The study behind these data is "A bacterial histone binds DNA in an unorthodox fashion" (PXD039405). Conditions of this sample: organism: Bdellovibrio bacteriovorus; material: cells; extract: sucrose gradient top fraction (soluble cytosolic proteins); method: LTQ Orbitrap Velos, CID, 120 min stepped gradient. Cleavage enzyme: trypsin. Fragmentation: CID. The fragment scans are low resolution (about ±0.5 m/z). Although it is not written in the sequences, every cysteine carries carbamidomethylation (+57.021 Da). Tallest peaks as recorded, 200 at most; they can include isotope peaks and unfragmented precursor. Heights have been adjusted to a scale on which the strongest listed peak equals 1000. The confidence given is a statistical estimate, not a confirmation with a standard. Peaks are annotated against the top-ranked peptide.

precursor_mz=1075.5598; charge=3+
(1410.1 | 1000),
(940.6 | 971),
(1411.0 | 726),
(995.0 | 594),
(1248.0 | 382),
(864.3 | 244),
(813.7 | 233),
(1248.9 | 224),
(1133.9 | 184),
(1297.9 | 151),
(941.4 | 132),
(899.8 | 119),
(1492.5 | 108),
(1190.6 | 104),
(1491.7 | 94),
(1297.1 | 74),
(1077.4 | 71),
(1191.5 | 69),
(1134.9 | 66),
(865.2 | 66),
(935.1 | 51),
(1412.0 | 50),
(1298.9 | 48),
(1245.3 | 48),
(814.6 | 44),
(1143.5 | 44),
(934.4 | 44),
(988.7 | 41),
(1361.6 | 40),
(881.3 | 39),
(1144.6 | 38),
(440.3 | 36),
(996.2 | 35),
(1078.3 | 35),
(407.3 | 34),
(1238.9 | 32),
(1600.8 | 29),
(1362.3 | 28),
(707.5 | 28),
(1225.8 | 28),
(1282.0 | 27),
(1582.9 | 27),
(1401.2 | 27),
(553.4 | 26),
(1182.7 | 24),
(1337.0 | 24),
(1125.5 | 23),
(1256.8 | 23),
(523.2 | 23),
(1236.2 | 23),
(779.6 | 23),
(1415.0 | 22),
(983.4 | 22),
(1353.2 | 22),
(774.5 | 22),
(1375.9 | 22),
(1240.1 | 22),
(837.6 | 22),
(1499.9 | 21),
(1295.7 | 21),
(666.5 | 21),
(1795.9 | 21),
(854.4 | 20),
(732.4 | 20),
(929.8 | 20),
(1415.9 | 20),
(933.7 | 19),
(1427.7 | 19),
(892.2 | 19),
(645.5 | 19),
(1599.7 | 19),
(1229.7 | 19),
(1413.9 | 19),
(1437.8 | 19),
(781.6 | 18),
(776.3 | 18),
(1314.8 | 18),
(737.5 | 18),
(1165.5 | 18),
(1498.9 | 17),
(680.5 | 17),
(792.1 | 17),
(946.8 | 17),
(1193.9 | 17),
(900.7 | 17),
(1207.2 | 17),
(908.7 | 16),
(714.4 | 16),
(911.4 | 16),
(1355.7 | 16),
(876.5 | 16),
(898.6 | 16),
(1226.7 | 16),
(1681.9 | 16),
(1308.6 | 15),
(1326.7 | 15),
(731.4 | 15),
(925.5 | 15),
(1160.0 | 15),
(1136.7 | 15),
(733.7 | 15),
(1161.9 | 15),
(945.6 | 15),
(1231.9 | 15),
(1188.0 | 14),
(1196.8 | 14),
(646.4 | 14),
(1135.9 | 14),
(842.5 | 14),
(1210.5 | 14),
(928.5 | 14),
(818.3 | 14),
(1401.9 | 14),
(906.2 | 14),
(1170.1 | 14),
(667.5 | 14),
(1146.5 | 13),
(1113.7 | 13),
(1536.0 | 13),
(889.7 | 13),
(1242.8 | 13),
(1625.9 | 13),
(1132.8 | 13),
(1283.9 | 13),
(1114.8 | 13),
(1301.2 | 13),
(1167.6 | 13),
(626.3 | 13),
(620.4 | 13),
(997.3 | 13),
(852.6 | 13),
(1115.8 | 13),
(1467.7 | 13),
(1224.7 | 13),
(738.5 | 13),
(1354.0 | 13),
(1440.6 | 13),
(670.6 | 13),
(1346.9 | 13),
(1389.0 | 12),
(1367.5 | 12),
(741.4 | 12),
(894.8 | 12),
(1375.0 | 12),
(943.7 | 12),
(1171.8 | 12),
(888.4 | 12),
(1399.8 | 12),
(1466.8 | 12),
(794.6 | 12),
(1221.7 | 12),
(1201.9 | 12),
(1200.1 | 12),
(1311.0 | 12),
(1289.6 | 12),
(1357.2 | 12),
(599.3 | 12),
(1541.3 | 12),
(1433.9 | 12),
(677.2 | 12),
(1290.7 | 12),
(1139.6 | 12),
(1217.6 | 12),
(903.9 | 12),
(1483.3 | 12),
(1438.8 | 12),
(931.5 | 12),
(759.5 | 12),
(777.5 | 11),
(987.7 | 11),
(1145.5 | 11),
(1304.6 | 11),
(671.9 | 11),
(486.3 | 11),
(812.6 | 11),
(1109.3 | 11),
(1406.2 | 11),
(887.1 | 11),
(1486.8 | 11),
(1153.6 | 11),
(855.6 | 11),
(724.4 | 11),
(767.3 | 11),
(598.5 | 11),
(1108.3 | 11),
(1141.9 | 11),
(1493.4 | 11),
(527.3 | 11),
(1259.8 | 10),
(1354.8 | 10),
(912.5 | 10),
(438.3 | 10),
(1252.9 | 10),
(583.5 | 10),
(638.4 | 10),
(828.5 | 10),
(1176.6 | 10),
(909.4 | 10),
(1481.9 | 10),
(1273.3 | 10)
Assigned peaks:
mz,ion
1410.1,y28++
940.6,y28+++
1248.0,y25++
864.3,y17++
813.7,y16++
1133.9,y23++
899.8,y18++
1190.6,y24++
1491.7,y29++
1297.1,y26++
1143.5,b10+
1361.6,y27++
1144.6,b10+ M+1
407.3,b3+
707.5,y14++
1182.7,b11-H2O+
774.5,y8+
Proposed sequence: DQYPQVDLIAGNLATPDAARDLIEAGADAIK (high, 99%)
Calculated monoisotopic mass: 3223.6361 Da; Precursor error: +6.7 ppm; Share of listed intensity explained: 41%; Backbone bonds with an ion: 13 of 30; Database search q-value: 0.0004; Protein: Guanosine monophosphate reductase (B9G79_10140, A0A1Z3N8V4); Residues: 146-176; Organism: Bdellovibrio bacteriovorus; Neutral mass: 3223.658 Da